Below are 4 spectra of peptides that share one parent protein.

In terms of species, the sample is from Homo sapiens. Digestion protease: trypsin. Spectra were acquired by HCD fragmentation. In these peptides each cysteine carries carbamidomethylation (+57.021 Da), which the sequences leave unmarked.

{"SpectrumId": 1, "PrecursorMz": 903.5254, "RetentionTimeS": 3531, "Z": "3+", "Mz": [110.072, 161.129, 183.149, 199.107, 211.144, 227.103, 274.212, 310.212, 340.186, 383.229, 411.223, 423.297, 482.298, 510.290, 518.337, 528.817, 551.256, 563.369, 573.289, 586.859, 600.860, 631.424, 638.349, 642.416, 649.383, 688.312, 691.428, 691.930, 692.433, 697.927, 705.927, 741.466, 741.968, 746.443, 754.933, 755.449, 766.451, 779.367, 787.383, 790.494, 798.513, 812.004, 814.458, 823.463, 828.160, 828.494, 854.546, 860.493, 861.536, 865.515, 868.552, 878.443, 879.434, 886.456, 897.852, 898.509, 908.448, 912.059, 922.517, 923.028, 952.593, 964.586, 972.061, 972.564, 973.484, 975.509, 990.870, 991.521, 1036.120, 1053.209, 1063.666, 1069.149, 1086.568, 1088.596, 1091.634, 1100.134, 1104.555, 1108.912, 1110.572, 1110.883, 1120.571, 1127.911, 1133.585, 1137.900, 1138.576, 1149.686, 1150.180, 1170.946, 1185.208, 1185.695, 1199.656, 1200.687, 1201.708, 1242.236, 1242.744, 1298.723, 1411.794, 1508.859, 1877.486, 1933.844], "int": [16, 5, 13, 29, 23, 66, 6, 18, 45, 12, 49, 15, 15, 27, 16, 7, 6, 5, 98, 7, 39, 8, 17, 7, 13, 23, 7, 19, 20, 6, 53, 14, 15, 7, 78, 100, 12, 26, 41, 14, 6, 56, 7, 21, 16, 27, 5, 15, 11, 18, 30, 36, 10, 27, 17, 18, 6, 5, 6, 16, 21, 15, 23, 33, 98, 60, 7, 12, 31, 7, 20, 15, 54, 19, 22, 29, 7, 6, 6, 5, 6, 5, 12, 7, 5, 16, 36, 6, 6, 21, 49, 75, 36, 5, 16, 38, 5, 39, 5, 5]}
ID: PELAVQKVVVHPLVLLSVVDHFNR
How sure: firm, 99%
Peaks accounted for:
- 110.072: Imm-H
- 183.149: internal-PL-CO
- 199.107: a_2
- 211.144: internal-PL
- 227.103: b_2
- 310.212: internal-PLV
- 340.186: b_3
- 383.229: a_4
- 411.223: b_4
- 423.297: internal-PLVL
- 482.298: a_5
- 510.290: b_5
- 573.289: y_4
- 600.860: b_11^2+
- 638.349: b_6
- 649.383: b_12^2+
- 688.312: y_5
- 705.927: b_13^2+
- 746.443: b_14-H2O^2+
- 754.933: y_13^2+
- 755.449: b_14^2+
- 766.451: b_7
- 787.383: y_6
- 812.004: b_15^2+
- 814.458: y_14-H2O^2+
- 823.463: y_14^2+
- 828.160: y_22^3+
- 828.494: y_22^3+ isotope
- 865.515: b_8
- 868.552: b_16^2+
- 886.456: y_7
- 897.852: p-NH3^3+
- 912.059: b_17^2+
- 922.517: y_16^2+
- 952.593: b_18-H2O^2+
- 964.586: b_9
- 972.061: y_17^2+
- 972.564: y_17^2+ isotope
- 973.484: y_8
- 1036.120: y_18^2+
- 1063.666: b_10
- 1086.568: y_9
- 1091.634: y_19-NH3^2+
- 1100.134: y_19^2+
- 1149.686: y_20^2+
- 1150.180: y_20^2+ isotope
- 1185.208: y_21^2+
- 1199.656: y_10
- 1200.687: b_11
- 1201.708: b_22-H2O^2+
- 1298.723: y_11
- 1411.794: y_12
- 1508.859: y_13

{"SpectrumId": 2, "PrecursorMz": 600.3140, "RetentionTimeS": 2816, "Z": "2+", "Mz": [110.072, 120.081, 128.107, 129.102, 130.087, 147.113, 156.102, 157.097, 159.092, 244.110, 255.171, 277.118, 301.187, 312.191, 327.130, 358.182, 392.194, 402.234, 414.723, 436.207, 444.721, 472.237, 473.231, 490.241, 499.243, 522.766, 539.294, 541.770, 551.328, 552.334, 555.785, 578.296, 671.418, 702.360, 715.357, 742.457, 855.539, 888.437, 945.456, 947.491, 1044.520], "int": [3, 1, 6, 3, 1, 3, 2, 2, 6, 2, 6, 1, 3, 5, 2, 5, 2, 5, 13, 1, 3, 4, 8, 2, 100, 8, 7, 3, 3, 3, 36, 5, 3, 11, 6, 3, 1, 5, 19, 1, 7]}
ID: (ac)-IVGWYHTGPK
How sure: firm, 99%
Peaks accounted for:
- 110.072: Imm-H
- 128.107: a_1
- 129.102: y_1-H2O
- 130.087: y_1-NH3
- 147.113: y_1
- 156.102: b_1
- 159.092: Imm-W
- 255.171: b_2
- 301.187: y_3
- 312.191: b_3
- 402.234: y_4
- 436.207: y_7-NH3^2+
- 444.721: y_7^2+
- 473.231: y_8^2+
- 522.766: y_9^2+
- 539.294: y_5
- 702.360: y_6
- 888.437: y_7
- 945.456: y_8
- 1044.520: y_9

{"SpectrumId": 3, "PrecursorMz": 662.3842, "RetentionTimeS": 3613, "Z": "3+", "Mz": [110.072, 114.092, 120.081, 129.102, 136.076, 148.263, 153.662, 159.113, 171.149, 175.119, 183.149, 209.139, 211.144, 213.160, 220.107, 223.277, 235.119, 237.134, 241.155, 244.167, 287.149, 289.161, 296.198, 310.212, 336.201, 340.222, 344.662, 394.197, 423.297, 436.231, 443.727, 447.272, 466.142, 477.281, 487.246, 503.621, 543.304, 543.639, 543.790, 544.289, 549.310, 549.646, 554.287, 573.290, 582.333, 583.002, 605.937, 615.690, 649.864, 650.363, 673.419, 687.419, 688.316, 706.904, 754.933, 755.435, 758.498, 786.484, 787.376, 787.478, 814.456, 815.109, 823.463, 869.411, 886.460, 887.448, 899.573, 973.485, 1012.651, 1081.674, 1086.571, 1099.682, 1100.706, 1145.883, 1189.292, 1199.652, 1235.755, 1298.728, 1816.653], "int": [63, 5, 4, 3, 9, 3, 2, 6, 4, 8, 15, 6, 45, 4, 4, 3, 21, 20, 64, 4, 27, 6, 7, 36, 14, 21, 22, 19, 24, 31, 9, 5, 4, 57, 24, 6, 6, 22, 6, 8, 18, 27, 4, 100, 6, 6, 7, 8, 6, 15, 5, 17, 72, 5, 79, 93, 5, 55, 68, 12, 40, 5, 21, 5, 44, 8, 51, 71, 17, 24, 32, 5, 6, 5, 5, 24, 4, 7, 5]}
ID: (ac)-VVVHPLVLLSVVDHFNR
How sure: firm, 99%
Peaks accounted for:
- 110.072: Imm-H
- 114.092: a_1
- 120.081: Imm-F
- 175.119: y_1
- 183.149: internal-PL-CO
- 209.139: internal-VH-CO
- 211.144: internal-PL
- 213.160: a_2
- 235.119: internal-HP
- 237.134: internal-VH
- 241.155: b_2
- 287.149: y_4^2+
- 289.161: y_2
- 310.212: internal-PLV
- 336.201: internal-VVH
- 340.222: b_3
- 344.662: y_5^2+
- 394.197: y_6^2+
- 423.297: internal-PLVL
- 436.231: y_3
- 443.727: y_7^2+
- 447.272: internal-VHPL
- 477.281: b_4
- 487.246: y_8^2+
- 543.790: y_9^2+
- 549.310: y_14^3+
- 549.646: y_14^3+ isotope
- 573.290: y_4
- 582.333: y_15^3+
- 649.864: y_11^2+
- 687.419: b_6
- 688.316: y_5
- 754.933: y_13^2+
- 755.435: y_13^2+ isotope
- 758.498: a_7
- 786.484: b_7
- 814.456: y_14-H2O^2+
- 823.463: y_14^2+
- 886.460: y_7
- 899.573: b_8
- 973.485: y_8
- 1012.651: b_9
- 1081.674: b_10-H2O
- 1086.571: y_9
- 1099.682: b_10
- 1199.652: y_10
- 1298.728: y_11

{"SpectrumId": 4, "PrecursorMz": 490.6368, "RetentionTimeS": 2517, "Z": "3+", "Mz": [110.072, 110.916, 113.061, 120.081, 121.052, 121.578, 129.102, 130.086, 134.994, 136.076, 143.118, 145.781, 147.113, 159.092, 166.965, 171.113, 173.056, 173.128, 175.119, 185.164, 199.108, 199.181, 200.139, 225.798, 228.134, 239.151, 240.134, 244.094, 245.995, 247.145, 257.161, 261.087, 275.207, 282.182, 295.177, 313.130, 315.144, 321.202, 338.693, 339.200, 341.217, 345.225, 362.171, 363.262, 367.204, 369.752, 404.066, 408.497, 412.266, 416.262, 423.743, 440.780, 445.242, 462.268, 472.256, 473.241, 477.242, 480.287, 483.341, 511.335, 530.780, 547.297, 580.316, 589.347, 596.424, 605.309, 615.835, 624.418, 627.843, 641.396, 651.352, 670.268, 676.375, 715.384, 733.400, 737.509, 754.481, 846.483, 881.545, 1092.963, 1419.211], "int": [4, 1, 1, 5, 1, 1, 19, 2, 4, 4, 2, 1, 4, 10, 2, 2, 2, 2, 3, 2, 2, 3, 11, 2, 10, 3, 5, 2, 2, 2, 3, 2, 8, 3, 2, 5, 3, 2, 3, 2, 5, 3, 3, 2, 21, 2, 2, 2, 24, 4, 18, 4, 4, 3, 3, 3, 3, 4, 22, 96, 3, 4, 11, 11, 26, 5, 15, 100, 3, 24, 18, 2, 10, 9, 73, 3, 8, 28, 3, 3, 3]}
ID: RVVGVLLGSWQKK
How sure: firm, 99%
Peaks accounted for:
- 120.081: b_2-NH3^2+
- 129.102: y_1-H2O
- 130.086: y_1-NH3
- 143.118: internal-LG-CO
- 147.113: y_1
- 159.092: Imm-W
- 171.113: internal-LG
- 239.151: b_2-NH3
- 257.161: internal-QK
- 275.207: y_2
- 295.177: y_4^2+
- 315.144: internal-WQ
- 338.693: y_5^2+
- 367.204: y_6^2+
- 412.266: b_4
- 423.743: y_7^2+
- 480.287: y_8^2+
- 483.341: a_5
- 511.335: b_5
- 589.347: y_4
- 596.424: a_6
- 624.418: b_6
- 676.375: y_5
- 715.384: y_6-H2O
- 733.400: y_6
- 737.509: b_7
- 846.483: y_7

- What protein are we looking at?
  26S proteasome non-ATPase regulatory subunit 7 (PSMD7, P51665).

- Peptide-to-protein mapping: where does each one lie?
  PELAVQKVVVHPLVLLSVVDHFNR (2-25), VVVHPLVLLSVVDHFNR (9-25), RVVGVLLGSWQKK (34-46), IVGWYHTGPK (91-100).

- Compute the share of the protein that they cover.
  covered=47; length=324 residues; coverage=15%